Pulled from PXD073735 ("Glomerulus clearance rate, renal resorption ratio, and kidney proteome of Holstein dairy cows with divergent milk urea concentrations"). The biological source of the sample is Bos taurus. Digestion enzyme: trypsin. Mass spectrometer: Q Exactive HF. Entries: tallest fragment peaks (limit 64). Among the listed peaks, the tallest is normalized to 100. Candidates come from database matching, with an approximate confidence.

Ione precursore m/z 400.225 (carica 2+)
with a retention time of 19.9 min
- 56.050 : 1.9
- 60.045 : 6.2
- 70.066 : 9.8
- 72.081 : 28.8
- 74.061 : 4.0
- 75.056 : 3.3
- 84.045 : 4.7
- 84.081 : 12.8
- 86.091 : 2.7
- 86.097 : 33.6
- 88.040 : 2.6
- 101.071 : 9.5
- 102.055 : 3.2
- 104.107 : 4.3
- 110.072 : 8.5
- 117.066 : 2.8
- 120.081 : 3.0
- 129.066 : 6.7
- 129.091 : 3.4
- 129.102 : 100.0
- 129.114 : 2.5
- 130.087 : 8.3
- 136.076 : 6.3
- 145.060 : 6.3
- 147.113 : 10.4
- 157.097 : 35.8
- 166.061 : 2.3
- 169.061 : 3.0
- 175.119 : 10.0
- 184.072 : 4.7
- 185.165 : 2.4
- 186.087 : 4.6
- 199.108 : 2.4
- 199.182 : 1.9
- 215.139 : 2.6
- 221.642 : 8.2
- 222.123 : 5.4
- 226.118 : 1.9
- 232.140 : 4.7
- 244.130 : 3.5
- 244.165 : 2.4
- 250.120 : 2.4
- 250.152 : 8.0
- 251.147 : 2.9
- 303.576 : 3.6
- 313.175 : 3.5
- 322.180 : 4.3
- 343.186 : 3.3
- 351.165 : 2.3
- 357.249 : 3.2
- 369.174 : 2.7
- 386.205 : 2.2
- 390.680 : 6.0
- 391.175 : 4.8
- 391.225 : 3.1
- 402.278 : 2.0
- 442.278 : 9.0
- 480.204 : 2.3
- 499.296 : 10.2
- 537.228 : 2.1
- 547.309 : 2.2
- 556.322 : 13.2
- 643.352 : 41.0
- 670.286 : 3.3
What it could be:
1. GVSGGPLGR - secure, 99%
Monoisotopic mass: 798.4348 Da
Matched intensity: 67%
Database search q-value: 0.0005
Protein match: Glutathione S-transferase (LOC783879, F6QEM8)
Residues: 12-20
Precursor neutral mass: 798.435 Da
Ions assigned: 129.102 = a2; 643.352 = y7; 157.097 = b2; 86.097 = imm(L/I); 72.081 = imm(V); 556.322 = y6; 499.296 = y5; 175.119 = y1; 70.066 = imm(P); 442.278 = y4; 221.642 = y4^2; 250.152 = y5^2; 145.060 = int SG; 60.045 = imm(S); 232.140 = y2; 322.180 = y7^2; 313.175 = y7-H2O^2; 244.130 = b3; 391.225 = p-H2O^2; 117.066 = int SG-CO; 129.114 = imm(R); 226.118 = b3-H2O